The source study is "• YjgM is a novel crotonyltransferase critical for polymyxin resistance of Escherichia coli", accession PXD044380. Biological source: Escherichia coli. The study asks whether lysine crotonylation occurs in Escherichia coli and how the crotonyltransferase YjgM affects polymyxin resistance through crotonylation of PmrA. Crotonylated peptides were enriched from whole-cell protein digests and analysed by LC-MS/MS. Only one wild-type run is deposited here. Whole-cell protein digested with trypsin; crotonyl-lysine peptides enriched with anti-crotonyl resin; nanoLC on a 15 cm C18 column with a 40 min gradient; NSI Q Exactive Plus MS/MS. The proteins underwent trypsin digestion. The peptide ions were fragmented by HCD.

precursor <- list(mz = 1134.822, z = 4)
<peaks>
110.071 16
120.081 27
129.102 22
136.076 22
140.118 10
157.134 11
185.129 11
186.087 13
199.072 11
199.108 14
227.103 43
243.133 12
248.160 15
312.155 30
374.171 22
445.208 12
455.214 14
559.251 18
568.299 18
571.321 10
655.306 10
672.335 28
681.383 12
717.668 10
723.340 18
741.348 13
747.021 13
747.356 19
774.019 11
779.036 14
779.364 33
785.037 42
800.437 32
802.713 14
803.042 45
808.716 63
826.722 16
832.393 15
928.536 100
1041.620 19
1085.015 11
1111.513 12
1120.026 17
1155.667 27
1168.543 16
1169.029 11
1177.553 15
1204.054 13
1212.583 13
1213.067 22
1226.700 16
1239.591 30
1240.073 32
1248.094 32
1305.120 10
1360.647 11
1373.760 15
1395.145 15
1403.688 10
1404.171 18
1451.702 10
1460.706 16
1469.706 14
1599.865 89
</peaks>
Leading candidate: QTMEIHHTK(cr)HHQTYVNNANAALESLPEFANLPVEELITK
Match probability: 90%
Formula: C201H311N55O63S
Intensity explained: 68%
Cleavages seen: 12 of 38
From protein: Superoxide dismutase [Mn] (sodA, P66828)
Protein's organism: Escherichia coli
Precursor neutral mass: 4535.259 Da
Residues the ladder does not order: Q1-N17, L22-L25, P26-E27, P32-I37, T38-K39
Fragment ions: 248.160 is y2, 928.536 is y8, 1041.620 is y9, 1155.667 is y10, 1226.700 is y11, 1373.760 is y12, 1599.865 is y14, 800.437 is y14²⁺, 723.340 is b17³⁺, 1120.026 is b18²⁺, 747.021 is b18³⁺, 785.037 is b19³⁺, 808.716 is b20³⁺, 1248.094 is b21²⁺, 832.393 is b21³⁺, 129.102 is y1-H2O, 1111.513 is b18-NH3²⁺, 1168.543 is b19-NH3²⁺, 1204.054 is b20-NH3²⁺, 1360.647 is b23-NH3²⁺, 1460.706 is b25-NH3²⁺, 157.134 is int. AL-CO, 185.129 is int. AL, 186.087 is int. NA, 199.108 is int. PE-CO, 227.103 is int. PE, 243.133 is int. EI, 374.171 is int. PEF, 445.208 is int. PEFA, 455.214 is int. PVEE, 559.251 is int. PEFAN, 568.299 is int. PVEEL, 672.335 is int. PEFANL, 681.383 is int. PVEELI, 110.071 is immonium H, 120.081 is immonium F, 136.076 is immonium Y, 747.356 is b18³⁺ isotope